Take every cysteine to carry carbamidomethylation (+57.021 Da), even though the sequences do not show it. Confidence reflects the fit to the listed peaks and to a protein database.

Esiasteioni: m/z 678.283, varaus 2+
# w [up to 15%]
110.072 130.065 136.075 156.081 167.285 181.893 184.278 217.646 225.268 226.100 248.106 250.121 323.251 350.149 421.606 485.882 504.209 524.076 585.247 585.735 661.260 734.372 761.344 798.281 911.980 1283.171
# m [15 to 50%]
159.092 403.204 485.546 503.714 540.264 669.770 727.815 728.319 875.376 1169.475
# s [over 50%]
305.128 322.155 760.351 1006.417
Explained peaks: 403.204 = y3, 540.264 = y4, 760.351 = y6, 875.376 = y7, 1006.417 = y8, 503.714 = y8++, 1169.475 = y9, 585.247 = y9++, 350.149 = b2, 322.155 = a2, 669.770 = precursor-NH3++, 110.072 = immonium H, 136.075 = immonium Y, 159.092 = immonium W
Assignment: WYMDGYHNNR
Certainty: 99%
PTMs: none
Formula: C60H78N18O17S
Monoisotopic mass: 1354.5513 Da
Share of listed intensity explained: 62%
Bond coverage: 6 of 9
From protein: Noelin (OLFM1, Q99784)
Protein's organism: Homo sapiens
Precursor neutral mass: 1354.551 Da

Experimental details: Sample species: Homo sapiens. The technique used to fragment the peptides was HCD.